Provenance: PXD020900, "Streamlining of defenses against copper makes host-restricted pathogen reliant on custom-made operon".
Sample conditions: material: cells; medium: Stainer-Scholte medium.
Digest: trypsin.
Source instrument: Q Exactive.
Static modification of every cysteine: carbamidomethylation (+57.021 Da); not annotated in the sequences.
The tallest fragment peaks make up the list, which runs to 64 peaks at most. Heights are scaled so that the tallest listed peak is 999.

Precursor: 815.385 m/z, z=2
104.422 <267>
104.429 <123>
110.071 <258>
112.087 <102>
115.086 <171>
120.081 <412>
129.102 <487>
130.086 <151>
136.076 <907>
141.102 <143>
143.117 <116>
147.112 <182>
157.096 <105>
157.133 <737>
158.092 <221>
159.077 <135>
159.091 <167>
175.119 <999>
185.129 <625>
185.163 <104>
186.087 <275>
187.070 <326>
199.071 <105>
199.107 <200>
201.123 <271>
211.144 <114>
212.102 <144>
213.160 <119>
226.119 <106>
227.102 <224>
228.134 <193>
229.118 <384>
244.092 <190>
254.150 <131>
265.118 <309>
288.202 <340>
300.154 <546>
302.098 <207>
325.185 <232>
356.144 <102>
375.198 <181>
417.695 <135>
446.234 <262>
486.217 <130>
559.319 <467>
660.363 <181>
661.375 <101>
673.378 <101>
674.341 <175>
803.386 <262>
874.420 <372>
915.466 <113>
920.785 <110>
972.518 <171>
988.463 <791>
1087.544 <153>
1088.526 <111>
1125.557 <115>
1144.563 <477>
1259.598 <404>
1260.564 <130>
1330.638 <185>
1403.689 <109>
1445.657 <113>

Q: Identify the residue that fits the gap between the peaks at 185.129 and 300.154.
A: It works out to 115.025, which fits asparagine (N) with deamidation (residue mass 115.027).

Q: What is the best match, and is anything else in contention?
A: ALN[Deamidated]ADGVNAEDIAAER
Estimated probability: 99%
Alternatives: none close

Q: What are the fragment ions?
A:
y1	175.119
y3	375.198
y4	446.234
y5	559.319
y6	674.341
y7	803.386
y8	874.420
y9	988.463
y10	1087.544
y11	1144.563
y12	1259.598
y13	1330.638
y14	1445.657
b2	185.129
b3	300.154
b5	486.217
y1-NH3	158.092
a2	157.133
GV-CO internal	129.102
GV internal	157.096
N[Deamidated]A-CO internal	159.077
NA internal	186.087
N[Deamidated]A internal	187.070
LN[Deamidated]-CO internal	201.123
LN[Deamidated] internal	229.118
ADG internal	244.092
N[Deamidated]AD internal	302.098
immonium R-NH3	112.087